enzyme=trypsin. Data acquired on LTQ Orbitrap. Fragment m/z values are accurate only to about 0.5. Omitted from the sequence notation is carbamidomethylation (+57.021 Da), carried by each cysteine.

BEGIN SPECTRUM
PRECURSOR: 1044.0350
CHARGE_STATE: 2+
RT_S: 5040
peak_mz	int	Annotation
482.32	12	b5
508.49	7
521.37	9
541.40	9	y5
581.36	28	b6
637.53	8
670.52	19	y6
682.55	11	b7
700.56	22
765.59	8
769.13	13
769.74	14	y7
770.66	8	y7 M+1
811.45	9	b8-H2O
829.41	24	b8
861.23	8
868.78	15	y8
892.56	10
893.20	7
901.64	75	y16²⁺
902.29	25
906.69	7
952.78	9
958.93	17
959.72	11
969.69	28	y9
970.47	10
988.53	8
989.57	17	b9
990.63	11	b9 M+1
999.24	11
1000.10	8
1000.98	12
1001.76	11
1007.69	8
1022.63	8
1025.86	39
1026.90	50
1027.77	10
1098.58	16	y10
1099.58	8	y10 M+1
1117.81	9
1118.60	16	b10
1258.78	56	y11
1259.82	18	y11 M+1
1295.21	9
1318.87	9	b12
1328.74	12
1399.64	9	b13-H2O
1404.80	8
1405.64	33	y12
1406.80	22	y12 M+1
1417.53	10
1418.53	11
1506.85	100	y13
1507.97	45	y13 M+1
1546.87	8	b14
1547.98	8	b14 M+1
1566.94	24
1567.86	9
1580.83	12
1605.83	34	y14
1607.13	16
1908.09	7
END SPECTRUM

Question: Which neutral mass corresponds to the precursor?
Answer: Taking the proton mass 1.00728 off the m/z and then multiplying by 2 gives 2086.055 Da.

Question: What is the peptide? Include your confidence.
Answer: VADPVVTFCETVVETSSLK[Label:13C(6)]
Confidence: 0.99

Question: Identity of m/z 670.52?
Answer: The peak at m/z 670.52 is the ion y6, which here means the last 6 residues (ETSSLK), charge 1+.

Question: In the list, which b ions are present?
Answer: b5, b6, b7, b8, b9, b10, b12 and b14.

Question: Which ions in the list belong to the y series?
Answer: y5, y6, y7, y8, y9, y10, y11, y12, y13, y14 and y16.